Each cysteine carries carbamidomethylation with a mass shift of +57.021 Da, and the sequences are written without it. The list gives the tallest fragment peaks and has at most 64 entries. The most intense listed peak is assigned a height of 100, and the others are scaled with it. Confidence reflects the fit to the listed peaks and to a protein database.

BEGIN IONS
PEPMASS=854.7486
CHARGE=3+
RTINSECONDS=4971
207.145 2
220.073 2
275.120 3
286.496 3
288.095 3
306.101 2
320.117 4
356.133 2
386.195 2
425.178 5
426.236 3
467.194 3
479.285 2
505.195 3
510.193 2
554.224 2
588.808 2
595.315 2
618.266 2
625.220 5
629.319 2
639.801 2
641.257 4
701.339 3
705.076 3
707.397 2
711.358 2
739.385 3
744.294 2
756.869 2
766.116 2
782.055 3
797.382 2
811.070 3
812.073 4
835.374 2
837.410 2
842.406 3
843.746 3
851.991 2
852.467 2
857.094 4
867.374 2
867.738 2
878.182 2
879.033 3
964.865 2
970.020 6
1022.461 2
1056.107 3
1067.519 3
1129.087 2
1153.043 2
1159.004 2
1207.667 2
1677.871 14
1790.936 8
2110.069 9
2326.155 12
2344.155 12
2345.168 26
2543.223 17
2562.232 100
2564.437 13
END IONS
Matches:
1. MSSFGDFISLSDVCDKDTALLIK 0.90
Mods: only the fixed ones; Matched intensity: 58%; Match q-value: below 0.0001; Precursor neutral mass: 2561.224 Da; Order taken from the database: S9-L10, S11-V13, C14-K23
Identified fragments:
588.81	y10^2
739.39	y13^2
1677.87	y15
1790.94	y16
2110.07	y19
1129.09	y20^2
2344.16	y21
782.06	y21^3
811.07	y22^3
510.19	b5
625.22	b6
2326.16	y21-H2O
288.10	b3-H2O
867.37	b8-H2O
2562.23	p
2345.17	y21 13C

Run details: The proteins were cleaved with trypsin.